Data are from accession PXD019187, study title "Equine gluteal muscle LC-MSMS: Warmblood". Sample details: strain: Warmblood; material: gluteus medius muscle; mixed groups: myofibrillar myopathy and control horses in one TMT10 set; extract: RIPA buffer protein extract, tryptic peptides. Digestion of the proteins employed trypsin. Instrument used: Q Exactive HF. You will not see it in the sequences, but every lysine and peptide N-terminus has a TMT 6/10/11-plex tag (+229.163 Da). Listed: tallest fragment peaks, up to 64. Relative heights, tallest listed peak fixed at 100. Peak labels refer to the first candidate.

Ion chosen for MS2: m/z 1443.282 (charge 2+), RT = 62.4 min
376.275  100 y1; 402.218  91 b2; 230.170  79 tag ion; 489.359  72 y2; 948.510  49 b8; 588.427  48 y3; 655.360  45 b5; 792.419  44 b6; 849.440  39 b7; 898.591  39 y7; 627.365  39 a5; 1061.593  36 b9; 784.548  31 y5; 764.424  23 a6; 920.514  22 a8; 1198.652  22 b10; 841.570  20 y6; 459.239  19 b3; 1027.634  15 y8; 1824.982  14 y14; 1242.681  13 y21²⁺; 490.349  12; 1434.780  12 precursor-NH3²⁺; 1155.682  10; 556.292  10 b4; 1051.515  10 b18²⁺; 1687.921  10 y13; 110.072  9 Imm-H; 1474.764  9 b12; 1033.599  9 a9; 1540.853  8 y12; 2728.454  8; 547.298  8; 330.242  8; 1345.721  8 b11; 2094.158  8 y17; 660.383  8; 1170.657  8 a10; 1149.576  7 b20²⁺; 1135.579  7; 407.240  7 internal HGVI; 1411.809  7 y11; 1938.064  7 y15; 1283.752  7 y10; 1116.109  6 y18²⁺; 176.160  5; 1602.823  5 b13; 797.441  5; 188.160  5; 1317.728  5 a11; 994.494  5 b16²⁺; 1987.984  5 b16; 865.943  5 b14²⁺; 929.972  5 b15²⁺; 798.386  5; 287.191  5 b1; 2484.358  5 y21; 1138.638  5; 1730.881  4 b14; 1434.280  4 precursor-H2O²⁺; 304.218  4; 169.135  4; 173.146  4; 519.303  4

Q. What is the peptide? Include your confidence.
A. GDGPVHGVIHFEQQQEGGPVVLK
Confidence: near certain, 99%
Could also be: none close

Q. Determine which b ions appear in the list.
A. b1, b2, b3, b4, b5, b6, b7, b8, b9, b10, b11, b12, b13, b14, b15, b16, b18 and b20.

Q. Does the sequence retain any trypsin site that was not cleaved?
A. Zero missed sites.

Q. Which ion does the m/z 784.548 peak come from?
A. Ion y5 is the peak at m/z 784.548: the last 5 residues (PVVLK), charge 1+.

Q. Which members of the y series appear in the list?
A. y1, y2, y3, y5, y6, y7, y8, y10, y11, y12, y13, y14, y15, y17, y18 and y21.